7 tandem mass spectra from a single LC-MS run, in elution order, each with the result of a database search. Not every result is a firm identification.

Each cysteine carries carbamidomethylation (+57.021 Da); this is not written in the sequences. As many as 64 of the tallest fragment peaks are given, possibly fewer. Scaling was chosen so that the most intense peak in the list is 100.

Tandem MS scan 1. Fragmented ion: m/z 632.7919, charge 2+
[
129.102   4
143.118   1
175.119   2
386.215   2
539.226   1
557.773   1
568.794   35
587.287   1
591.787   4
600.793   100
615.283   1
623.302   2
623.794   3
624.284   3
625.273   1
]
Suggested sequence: AVM[Oxidation]EEM[Oxidation]RPNR [60%]
Observed mass: 1263.569 Da
Assigned peaks:
  143.118 a2
  175.119 y1
  386.215 y3
  539.226 y8-NH3 2+
  600.793 prec-CH4SO 2+
  623.794 prec-H2O 2+
  624.284 prec-NH3 2+

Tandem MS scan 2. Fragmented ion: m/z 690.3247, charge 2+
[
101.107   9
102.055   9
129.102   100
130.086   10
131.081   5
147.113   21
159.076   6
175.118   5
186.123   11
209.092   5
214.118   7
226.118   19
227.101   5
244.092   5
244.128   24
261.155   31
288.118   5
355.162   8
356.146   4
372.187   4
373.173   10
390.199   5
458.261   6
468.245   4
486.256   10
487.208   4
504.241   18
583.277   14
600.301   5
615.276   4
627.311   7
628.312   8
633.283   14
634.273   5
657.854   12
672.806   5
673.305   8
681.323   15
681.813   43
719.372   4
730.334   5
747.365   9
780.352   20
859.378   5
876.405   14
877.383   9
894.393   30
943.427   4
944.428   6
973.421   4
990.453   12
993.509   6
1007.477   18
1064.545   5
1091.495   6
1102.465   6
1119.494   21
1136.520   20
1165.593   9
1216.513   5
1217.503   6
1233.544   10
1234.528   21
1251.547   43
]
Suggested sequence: KDELNFENENK [99%]
Error: -1.2 ppm
Bond coverage: 10 of 10
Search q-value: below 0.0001
Observed mass: 1378.635 Da
Assigned peaks:
  101.107 a1
  102.055 imm E
  129.102 y1-H2O
  130.086 y1-NH3
  147.113 y1
  226.118 b2-H2O
  227.101 b2-NH3
  244.092 internal EN
  244.128 b2
  261.155 y2
  355.162 b3-H2O
  356.146 b3-NH3
  372.187 y3-H2O
  373.173 b3
  390.199 y3
  458.261 a4
  468.245 b4-H2O
  486.256 b4
  504.241 y4
  583.277 b5-NH3
  600.301 b5
  615.276 y5-H2O
  633.283 y5
  681.323 prec-H2O 2+
  681.813 prec-NH3 2+
  719.372 a6
  730.334 b6-NH3
  747.365 b6
  780.352 y6
  859.378 b7-NH3
  876.405 b7
  894.393 y7
  973.421 b8-NH3
  990.453 b8
  1007.477 y8
  1091.495 a9
  1102.465 b9-NH3
  1119.494 b9
  1136.520 y9
  1216.513 b10-NH3
  1233.544 b10
  1234.528 y10-NH3
  1251.547 y10

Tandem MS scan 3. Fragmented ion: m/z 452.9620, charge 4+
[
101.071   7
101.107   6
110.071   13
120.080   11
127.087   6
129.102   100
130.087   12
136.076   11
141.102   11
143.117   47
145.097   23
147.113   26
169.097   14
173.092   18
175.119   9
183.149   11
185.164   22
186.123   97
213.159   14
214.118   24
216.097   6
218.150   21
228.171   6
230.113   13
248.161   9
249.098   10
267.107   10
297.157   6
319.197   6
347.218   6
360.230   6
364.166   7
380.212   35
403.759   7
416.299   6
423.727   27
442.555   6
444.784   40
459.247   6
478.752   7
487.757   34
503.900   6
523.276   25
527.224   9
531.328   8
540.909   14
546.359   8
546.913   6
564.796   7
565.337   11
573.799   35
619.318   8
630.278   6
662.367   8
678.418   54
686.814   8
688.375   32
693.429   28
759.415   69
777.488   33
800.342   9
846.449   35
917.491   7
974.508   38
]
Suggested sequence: GIEHIDESKCIYCGK [90%]
Error: -2.4 ppm
Bond coverage: 8 of 14
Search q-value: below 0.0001
Observed mass: 1807.819 Da
Assigned peaks:
  101.107 imm K
  110.071 imm H
  129.102 y1-H2O
  130.087 y1-NH3
  136.076 imm Y
  143.117 a2
  147.113 y1
  186.123 y2-H2O
  364.166 y3
  503.900 y12 3+
  527.224 y4
  546.913 y13 3+
  630.278 y10 2+
  686.814 y11 2+
  800.342 y6
Further peaks fit a co-eluting peptide: NVTAGASPMDIKR, 3+, precursor 453.91. Ions: y1 175.119, b2 214.118, y3 416.299, y4 531.328, y5 662.367, y6 759.415, y7 846.449, y8 917.491, y9 974.508

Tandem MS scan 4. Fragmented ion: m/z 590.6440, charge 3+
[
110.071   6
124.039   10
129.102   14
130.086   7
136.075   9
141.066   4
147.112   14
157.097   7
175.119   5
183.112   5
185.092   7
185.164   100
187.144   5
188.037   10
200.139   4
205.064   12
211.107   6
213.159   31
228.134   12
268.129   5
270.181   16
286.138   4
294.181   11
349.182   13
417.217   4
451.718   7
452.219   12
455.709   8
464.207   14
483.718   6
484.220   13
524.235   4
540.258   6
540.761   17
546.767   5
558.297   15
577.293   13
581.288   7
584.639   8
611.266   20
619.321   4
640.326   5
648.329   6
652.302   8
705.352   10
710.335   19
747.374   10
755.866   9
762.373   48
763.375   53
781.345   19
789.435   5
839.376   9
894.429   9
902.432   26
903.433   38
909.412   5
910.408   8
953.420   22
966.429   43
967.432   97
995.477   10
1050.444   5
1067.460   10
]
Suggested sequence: RELGYQPHTLEEGIK [90%]
Error: -0.4 ppm
Bond coverage: 5 of 14
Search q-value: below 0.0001
Observed mass: 1768.910 Da
Assigned peaks:
  110.071 imm H
  129.102 y1-H2O
  130.086 y1-NH3
  136.075 imm Y
  147.112 y1
  584.639 prec-H2O 3+
  619.321 b5
  747.374 b6
  755.866 b13 2+
  789.435 y7
Further peaks fit a co-eluting peptide: VIGM[Oxidation]GGALDSSR, 2+, precursor 589.79. Ions: y1 175.119, b2 213.159, b3 270.181, y3 349.182, b4 417.217, y4 464.207, y5 577.293, y6 648.329, y7 705.352, y8 762.373, y9 909.412, y10 966.429

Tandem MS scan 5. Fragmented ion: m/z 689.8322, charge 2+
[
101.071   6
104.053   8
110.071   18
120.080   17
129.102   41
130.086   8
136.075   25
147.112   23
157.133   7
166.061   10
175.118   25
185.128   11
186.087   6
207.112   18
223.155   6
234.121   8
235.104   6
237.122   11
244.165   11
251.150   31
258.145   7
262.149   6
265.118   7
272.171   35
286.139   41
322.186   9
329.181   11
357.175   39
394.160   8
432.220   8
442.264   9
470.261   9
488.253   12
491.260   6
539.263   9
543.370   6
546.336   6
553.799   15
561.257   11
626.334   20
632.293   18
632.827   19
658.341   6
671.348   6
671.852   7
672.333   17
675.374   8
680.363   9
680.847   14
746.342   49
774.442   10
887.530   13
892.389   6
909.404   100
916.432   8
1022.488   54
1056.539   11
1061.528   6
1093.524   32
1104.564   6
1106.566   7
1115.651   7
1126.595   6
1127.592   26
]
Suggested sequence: GDIALYNAEQER [99%]
Error: -1.9 ppm
Bond coverage: 8 of 11
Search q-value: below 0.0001
Observed mass: 1377.650 Da
Assigned peaks:
  101.071 imm Q
  136.075 imm Y
  157.133 internal IA-CO
  175.118 y1
  185.128 internal IA
  186.087 internal NA
  258.145 a3
  286.139 b3
  329.181 a4
  357.175 b4
  432.220 y3
  442.264 a5
  470.261 b5
  561.257 y4
  632.293 y5
  746.342 y6
  909.404 y7
  1022.488 y8
  1093.524 y9

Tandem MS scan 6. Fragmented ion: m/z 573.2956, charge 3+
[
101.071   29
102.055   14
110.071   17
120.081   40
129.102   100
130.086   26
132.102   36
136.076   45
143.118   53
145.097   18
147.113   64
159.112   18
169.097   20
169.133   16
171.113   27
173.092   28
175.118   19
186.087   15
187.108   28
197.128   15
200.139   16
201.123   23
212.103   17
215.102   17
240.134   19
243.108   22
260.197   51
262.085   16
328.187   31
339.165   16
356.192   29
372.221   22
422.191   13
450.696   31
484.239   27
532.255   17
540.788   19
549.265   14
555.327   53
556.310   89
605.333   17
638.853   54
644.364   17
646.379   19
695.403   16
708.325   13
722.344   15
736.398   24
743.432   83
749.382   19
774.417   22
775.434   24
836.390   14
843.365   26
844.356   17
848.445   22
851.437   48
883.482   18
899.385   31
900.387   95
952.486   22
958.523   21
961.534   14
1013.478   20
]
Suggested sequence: IGTYNPNTNPATVDLK [90%]
Error: -1.9 ppm
Bond coverage: 7 of 15
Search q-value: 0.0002
Observed mass: 1716.865 Da
Assigned peaks:
  129.102 y1-H2O
  130.086 y1-NH3
  136.076 imm Y
  143.118 a2
  147.113 y1
  171.113 b2
  260.197 y2
  328.187 internal VDL
  372.221 y7 2+
  484.239 internal PATVD
  549.265 b5
  646.379 y6
  743.432 y7
  958.523 y9

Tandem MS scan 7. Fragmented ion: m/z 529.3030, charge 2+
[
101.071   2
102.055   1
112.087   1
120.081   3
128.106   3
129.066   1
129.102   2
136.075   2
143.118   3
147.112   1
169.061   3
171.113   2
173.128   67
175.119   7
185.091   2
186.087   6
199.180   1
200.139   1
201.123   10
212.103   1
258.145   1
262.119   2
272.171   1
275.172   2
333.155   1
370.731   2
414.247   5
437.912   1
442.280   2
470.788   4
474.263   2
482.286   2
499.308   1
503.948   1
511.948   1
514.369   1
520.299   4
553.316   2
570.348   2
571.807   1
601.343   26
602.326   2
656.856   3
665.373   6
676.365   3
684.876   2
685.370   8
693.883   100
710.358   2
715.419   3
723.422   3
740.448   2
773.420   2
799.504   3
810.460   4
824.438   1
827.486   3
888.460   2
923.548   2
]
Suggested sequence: QTILQALDR [90%]
Error: -1.2 ppm
Bond coverage: 4 of 8
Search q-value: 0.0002
Observed mass: 1056.591 Da
Assigned peaks:
  101.071 a1
  112.087 imm R-NH3
  175.119 y1
  212.103 b2-H2O
  474.263 y4
  520.299 prec-H2O 2+
  602.326 y5
  715.419 y6
Further peaks fit a co-eluting peptide: SIGQFNLSGIAPARR, 3+, precursor 529.63. Ions: b2 201.123, b3 258.145, y4 499.308, y5 570.348, y7 740.448, y8 827.486

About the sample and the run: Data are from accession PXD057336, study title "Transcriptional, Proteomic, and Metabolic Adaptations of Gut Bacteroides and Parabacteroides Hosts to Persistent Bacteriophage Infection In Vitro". Pellets and lyophilized supernatants were lysed in SDS/TEAB, reduced with DTT, alkylated with IAA and trypsin-digested on S-Trap columns. 1D nanoLC-MS/MS ran on a 75 cm C18 column with a 140 min gradient on an Orbitrap Exploris 480, top-15 DDA. Protein cleavage by trypsin. Instrument: Orbitrap Exploris 480, HCD.